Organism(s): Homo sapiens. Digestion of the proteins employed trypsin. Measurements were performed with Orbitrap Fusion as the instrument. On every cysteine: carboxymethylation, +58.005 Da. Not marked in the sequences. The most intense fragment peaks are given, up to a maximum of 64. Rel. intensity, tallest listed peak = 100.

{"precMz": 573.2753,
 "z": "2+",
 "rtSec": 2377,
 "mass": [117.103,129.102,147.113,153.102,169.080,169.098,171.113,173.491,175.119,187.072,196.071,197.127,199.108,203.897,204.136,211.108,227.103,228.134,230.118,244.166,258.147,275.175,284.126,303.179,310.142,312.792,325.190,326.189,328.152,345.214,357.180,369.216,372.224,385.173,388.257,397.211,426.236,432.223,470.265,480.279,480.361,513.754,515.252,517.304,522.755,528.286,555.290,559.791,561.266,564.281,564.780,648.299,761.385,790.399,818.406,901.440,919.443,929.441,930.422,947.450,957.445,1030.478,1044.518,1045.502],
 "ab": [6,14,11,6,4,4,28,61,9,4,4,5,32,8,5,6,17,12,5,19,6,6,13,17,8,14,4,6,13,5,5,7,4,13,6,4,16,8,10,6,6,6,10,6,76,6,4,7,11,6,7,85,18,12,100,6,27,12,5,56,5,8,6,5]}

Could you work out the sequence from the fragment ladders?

The precursor appears at m/z 573.2753 with charge 2+; its neutral mass is 1144.536 Da.

y ions read from the C-terminal end; the starting point is water plus a proton (19.018):
y1 175.119: +156.101 = R
y2 303.179: +128.060 = Q
y3 432.223: +129.044 = E
y4 561.266: +129.043 = E
y5 648.299: +87.033 = S
y6 761.385: +113.086 = L/I
y7 818.406: +57.021 = G
y8 947.450: +129.044 = E
MH+ - last y ion: 198.09 = maybe P + T; order not shown

The b ions, taken from the N-terminus, build up from a proton (1.007):
b2 199.108: +198.101 = maybe P + T; order not shown
b3 328.152: +129.044 = E
b4 385.173: +57.021 = G

From these steps alone: [gap 198.101]EGLSEEQR. L = Leu or Ile.

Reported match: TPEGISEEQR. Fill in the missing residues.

TP weighs 198.100, for the gap of 198.101.
Total: 1144.536 Da calculated, 1144.536 Da from the precursor.

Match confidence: 0.99
Fragment assignments: 171.113 a2; 175.119 y1; 187.072 EG internal; 199.108 b2; 227.103 PE internal; 258.147 GIS internal; 284.126 PEG internal; 303.179 y2; 310.142 b3-H2O; 328.152 b3; 357.180 a4; 385.173 b4; 397.211 PEGI internal; 432.223 y3; 513.754 y9-H2O++; 522.755 y9++; 561.266 y4; 648.299 y5; 761.385 y6; 818.406 y7; 929.441 y8-H2O; 930.422 y8-NH3; 947.450 y8